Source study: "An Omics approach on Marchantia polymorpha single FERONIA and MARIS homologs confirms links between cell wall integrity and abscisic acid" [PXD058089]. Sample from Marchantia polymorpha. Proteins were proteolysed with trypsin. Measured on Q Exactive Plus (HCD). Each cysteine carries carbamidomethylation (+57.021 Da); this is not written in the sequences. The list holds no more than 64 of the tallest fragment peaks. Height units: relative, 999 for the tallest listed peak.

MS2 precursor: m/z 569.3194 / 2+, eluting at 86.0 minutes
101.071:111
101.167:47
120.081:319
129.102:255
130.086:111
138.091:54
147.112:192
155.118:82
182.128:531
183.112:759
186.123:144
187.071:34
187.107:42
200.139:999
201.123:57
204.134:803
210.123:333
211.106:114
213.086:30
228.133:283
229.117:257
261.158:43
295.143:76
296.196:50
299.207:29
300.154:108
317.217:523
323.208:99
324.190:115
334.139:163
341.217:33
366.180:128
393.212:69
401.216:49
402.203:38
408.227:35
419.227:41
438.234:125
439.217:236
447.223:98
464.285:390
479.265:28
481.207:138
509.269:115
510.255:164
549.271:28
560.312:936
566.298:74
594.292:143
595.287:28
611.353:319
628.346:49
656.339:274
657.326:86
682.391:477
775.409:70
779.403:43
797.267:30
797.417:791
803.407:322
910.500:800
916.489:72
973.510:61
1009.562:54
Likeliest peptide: QVLDAFFLGK
Conf.: 99%
PTMs: none; Molecular formula: C55H84N12O14; Precursor mass error: +1.1 ppm; Share of listed intensity explained: 83%; Bond coverage: 9 of 9; Source protein: Uncharacterized protein (AXG93_2931s1200, A0A176VVP5); Protein positions: 54-63; Taxon: Marchantia polymorpha; Residues the ladder does not order: none
Fragment assignments:
101.071:111 "a_1"
101.167:47 "?"
120.081:319 "imm F"
129.102:255 "y_1-H2O"
130.086:111 "y_1-NH3"
138.091:54 "?"
147.112:192 "y_1"
155.118:82 "?"
182.128:531 "?"
183.112:759 "?"
186.123:144 "y_2-H2O"
187.071:34 "internal DA"
187.107:42 "y_2-NH3"
200.139:999 "a_2"
201.123:57 "internal LD-CO"
204.134:803 "y_2"
210.123:333 "b_2-H2O"
211.106:114 "b_2-NH3"
213.086:30 "?"
228.133:283 "b_2"
229.117:257 "internal LD"
261.158:43 "internal FL"
295.143:76 "internal FF"
296.196:50 "?"
299.207:29 "y_3-H2O"
300.154:108 "internal LDA"
317.217:523 "y_3"
323.208:99 "b_3-H2O"
324.190:115 "b_3-NH3"
334.139:163 "internal DAF"
341.217:33 "b_3"
366.180:128 "internal AFF"
393.212:69 "?"
401.216:49 "?"
402.203:38 "?"
408.227:35 "internal FFL"
419.227:41 "?"
438.234:125 "b_4-H2O"
439.217:236 "b_4-NH3"
447.223:98 "internal LDAF"
464.285:390 "y_4"
479.265:28 "internal AFFL"
481.207:138 "internal DAFF"
509.269:115 "b_5-H2O"
510.255:164 "b_5-NH3"
549.271:28 "?"
560.312:936 "parent-H2O²⁺"
566.298:74 "?"
594.292:143 "?"
595.287:28 "?"
611.353:319 "y_5"
628.346:49 "?"
656.339:274 "b_6-H2O"
657.326:86 "b_6-NH3"
682.391:477 "y_6"
775.409:70 "?"
779.403:43 "y_7-H2O"
797.267:30 "?"
797.417:791 "y_7"
803.407:322 "b_7-H2O"
910.500:800 "y_8"
916.489:72 "b_8-H2O"
973.510:61 "b_9-H2O"
1009.562:54 "y_9"